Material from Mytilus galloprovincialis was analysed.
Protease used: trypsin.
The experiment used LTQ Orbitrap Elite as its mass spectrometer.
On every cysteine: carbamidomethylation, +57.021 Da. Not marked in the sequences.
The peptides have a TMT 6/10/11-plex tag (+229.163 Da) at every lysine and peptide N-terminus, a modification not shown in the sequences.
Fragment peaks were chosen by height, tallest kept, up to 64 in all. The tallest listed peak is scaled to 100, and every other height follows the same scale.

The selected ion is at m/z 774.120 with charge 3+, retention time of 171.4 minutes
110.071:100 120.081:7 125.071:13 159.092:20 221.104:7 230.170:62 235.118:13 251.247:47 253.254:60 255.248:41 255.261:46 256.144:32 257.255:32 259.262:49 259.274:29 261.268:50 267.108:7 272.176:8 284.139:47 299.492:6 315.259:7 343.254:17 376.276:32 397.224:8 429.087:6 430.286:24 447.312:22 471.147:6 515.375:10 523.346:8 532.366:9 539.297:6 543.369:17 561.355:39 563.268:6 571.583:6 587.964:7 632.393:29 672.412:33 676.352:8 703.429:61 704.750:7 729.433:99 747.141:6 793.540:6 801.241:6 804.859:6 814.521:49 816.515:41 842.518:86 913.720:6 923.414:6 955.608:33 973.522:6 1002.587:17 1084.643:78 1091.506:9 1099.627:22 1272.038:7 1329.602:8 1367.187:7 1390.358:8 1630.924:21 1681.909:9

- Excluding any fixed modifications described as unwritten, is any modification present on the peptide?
  No, none.

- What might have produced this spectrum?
  LSLEGILEHPWIAANAK
Confidence: 0.99

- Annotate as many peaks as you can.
  imm(H) at 110.071, b5 at 729.433, b6 at 842.518, b8 at 1084.643, whole tag at 230.170, y5 at 703.429, a6 at 814.521, int(PW) at 284.139, y6 at 816.515, y3 at 561.355, b4 at 672.412, b7 at 955.608, int(PW-CO) at 256.144, y1 at 376.276, y4 at 632.393, b2 at 430.286, y2 at 447.312, y13-H2O at 1630.924, imm(W) at 159.092, b3 at 543.369, b1 at 343.254, y7 at 1002.587, int(HP) at 235.118, a3 at 515.375, int(PWI) at 397.224, a1 at 315.259, int(EH) at 267.108, int(PWIAA) at 539.297

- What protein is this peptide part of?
  Aurora kinase (MGAL_10B058900, A0A8B6CPR1), residues 262 to 278.